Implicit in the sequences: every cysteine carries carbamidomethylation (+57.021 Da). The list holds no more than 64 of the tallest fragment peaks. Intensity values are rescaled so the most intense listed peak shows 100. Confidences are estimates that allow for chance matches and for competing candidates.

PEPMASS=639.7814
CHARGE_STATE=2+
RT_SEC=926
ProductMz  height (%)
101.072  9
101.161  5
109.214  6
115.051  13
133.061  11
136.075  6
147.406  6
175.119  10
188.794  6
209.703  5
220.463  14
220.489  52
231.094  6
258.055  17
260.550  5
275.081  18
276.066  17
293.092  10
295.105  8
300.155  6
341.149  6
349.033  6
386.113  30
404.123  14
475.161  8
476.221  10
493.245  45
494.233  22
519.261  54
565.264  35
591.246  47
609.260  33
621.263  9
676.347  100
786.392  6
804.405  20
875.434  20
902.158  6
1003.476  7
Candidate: (fo)-SCQAQPTTMAR
Chance of being right: 0.75
Also possible: S(fo)CQAQPTTMAR [0.15]
Same sequence; the site is what is uncertain.
Protein match: Kappa-casein (CSN3, P02668); Residues: 108-118
Identified fragments under the best match: {"101.072": "immonium Q", "175.119": "y1", "258.055": "b2-H2O", "276.066": "b2", "300.155": "int PTT", "386.113": "b3-H2O", "404.123": "b3", "475.161": "b4", "493.245": "y9-H2O 2+", "676.347": "y6", "786.392": "y7-H2O", "804.405": "y7", "875.434": "y8"}

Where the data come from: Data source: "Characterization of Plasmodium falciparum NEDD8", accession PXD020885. Origin (species): Saccharomyces cerevisiae. Experimental condition: strain: BY4741; material: anti-HA immunoprecipitate of cell lysate; genotype: rub1 deletion expressing HA-tagged yeast Rub1; treatment: anti-HA immunoprecipitation; medium: YPD; extract: in-gel tryptic digest. Enzyme used for proteolysis: trypsin. Recorded with HCD fragmentation (instrument: Q Exactive HF).